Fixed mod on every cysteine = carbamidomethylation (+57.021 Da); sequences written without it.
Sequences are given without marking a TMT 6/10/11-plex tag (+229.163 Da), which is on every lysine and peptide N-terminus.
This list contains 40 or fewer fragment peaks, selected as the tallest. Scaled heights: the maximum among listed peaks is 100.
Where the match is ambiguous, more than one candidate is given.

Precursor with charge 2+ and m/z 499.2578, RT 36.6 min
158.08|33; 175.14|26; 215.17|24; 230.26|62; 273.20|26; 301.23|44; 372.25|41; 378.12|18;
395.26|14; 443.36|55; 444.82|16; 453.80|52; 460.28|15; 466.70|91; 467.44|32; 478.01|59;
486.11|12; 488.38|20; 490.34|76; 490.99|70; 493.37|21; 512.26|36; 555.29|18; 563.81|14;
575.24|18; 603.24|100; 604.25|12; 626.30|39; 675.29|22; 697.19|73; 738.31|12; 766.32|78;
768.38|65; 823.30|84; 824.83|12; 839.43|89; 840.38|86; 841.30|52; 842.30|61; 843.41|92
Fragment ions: 175.14 y1, 395.26 y3, 555.29 y4, 626.30 y5, 697.19 y6, 301.23 b1, 372.25 b2, 443.36 b3, 603.24 b4, 766.32 b5, 823.30 b6, 215.17 y2-17, 378.12 y3-17, 273.20 a1, 575.24 a4, 738.31 a5, 490.34 p-18^2+, 604.25 b4 isotope
Possible peptides: {"AAACYGR": "almost certain"}
Modifications: only the fixed ones; Elemental formula: C39[13C]4H69N12[15N]O12S; Precursor mass error: -0.3 ppm; Bond coverage: 6 of 6; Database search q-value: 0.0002; Species: Paratrimastix pyriformis; Measured neutral mass: 996.501 Da

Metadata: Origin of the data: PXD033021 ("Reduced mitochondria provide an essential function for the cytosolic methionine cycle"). Material from Paratrimastix pyriformis was analysed. Experimental condition: material: cells; tmt channels: differential centrifugation subcellular fractions (LOPIT). The proteins were cleaved with trypsin. Instrument: Orbitrap Fusion, CID. Expect fragment mass errors of up to 0.5 m/z.